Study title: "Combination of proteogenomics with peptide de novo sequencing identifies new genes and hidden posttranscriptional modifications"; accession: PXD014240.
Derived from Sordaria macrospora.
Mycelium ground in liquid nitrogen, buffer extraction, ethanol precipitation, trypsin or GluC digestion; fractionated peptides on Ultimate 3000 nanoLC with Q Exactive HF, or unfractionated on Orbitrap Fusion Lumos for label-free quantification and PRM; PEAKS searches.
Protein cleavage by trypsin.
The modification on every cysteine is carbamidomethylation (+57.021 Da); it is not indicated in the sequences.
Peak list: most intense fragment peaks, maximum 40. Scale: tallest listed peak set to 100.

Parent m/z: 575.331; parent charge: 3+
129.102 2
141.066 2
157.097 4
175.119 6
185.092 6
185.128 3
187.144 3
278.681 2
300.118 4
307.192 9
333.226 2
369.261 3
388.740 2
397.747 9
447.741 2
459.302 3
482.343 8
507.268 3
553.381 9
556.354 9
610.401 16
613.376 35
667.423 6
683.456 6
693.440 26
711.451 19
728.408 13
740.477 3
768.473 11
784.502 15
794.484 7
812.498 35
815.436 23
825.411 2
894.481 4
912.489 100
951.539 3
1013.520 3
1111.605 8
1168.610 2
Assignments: y1 = 175.119, y4 = 459.302, y5 = 556.354, y5^2+ = 278.681, y6 = 613.376, y6^2+ = 307.192, y7 = 728.408, y8 = 815.436, y9 = 912.489, y10^2+ = 507.268, b3 = 369.261, b4 = 482.343, b5 = 553.381, b6 = 610.401, b7 = 711.451, b8 = 812.498, b11 = 1111.605, y9-18 = 894.481, y9-18^2+ = 447.741, b7-18 = 693.440, b8-18 = 794.484, b8-18^2+ = 397.747, a7 = 683.456, a8 = 784.502, int GV-28 = 129.102, int GV = 157.097, int PS = 185.092, int LA = 185.128, int PSD = 300.118
Potential peptides:
  RLVLAGTTPSDGPGVKR - 99%
Molecular formula: C74H130N24O23; Monoisotopic mass: 1722.9741 Da; Taxon: Sordaria macrospora; Neutral mass: 1722.971 Da